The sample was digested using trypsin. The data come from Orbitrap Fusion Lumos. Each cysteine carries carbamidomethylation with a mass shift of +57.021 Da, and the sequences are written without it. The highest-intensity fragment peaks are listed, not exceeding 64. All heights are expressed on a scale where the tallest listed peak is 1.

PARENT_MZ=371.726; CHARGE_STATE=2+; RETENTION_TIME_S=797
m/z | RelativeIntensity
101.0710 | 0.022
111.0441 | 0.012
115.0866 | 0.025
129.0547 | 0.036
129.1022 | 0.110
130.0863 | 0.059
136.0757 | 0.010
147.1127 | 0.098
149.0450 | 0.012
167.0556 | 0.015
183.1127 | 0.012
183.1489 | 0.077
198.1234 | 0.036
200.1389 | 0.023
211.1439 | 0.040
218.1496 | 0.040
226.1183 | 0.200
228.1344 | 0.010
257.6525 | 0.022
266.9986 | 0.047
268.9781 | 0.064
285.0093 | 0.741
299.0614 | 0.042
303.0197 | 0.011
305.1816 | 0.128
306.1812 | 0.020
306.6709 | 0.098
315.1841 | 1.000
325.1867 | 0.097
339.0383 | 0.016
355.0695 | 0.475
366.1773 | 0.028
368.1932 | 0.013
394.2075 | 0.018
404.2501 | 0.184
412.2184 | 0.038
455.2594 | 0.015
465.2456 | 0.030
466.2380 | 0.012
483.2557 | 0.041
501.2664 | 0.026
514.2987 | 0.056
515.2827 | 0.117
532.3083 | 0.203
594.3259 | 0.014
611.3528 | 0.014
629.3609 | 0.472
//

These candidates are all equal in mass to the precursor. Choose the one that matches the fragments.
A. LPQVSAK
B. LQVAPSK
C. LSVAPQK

Choice A (LPQVSAK).

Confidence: 99%
Peak annotations: y1 at 147.1127; y2 at 218.1496; y3 at 305.1816; y4 at 404.2501; y5 at 532.3083; y6 at 629.3609; y6^2+ at 315.1841; b2 at 211.1439; y1-18 at 129.1022; y1-17 at 130.0863; y2-18 at 200.1389; y5-18 at 514.2987; y5-17 at 515.2827; y5-18^2+ at 257.6525; y6-18 at 611.3528; y6-18^2+ at 306.1812; y6-17^2+ at 306.6709; a2 at 183.1489; internal-PQ-28 at 198.1234; internal-PQ at 226.1183; internal-QV at 228.1344; internal-PQV at 325.1867; internal-PQVS at 412.2184; internal-PQVSA at 483.2557; Imm-Q at 101.0710